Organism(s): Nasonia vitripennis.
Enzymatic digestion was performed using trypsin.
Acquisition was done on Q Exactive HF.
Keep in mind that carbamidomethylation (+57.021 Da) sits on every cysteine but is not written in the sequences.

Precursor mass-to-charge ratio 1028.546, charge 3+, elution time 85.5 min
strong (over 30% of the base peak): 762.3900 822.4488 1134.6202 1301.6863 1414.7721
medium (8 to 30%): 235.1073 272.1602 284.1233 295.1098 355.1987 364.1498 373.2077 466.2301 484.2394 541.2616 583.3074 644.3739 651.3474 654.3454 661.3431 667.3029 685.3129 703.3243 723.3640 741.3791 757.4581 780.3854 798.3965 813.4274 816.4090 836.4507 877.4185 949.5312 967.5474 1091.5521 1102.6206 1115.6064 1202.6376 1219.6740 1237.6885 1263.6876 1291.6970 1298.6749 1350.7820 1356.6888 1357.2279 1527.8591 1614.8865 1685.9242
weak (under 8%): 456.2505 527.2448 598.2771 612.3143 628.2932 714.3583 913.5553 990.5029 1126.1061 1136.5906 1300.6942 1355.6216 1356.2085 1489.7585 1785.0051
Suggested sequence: SLATEGSGLPADSLVASILPITLDTPM(+15.99)NRK
Certainty: near certain
Calculated monoisotopic mass: 3082.6220 Da | Matched intensity: 64% | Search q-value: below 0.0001 | Neutral mass: 3082.616 Da
Labelled peaks: 661.3431 y5 | 762.3900 y6 +T | 877.4185 y7 +D | 990.5029 y8 +L | 1091.5521 y9 +T | 1301.6863 y11 +PI | 651.3474 y11++ | 1414.7721 y12 +L | 1527.8591 y13 +I | 1614.8865 y14 +S | 1685.9242 y15 +A | 1785.0051 y16 +V | 1134.6202 y21++ | 1219.6740 y23++ +GL | 1291.6970 y25++ +GS | 1356.2085 y26++ +E | 272.1602 b3 +SLA | 373.2077 b4 +T | 703.3243 b8 | 816.4090 b9 +L | 1237.6885 y11-CH4SO | 1102.6206 y21-CH4SO++ | 1126.1061 y21-NH3++ | 355.1987 b4-H2O | 484.2394 b5-H2O | 541.2616 b6-H2O | 628.2932 b7-H2O | 685.3129 b8-H2O | 798.3965 b9-H2O | 284.1233 int PAD | 583.3074 int PADSLV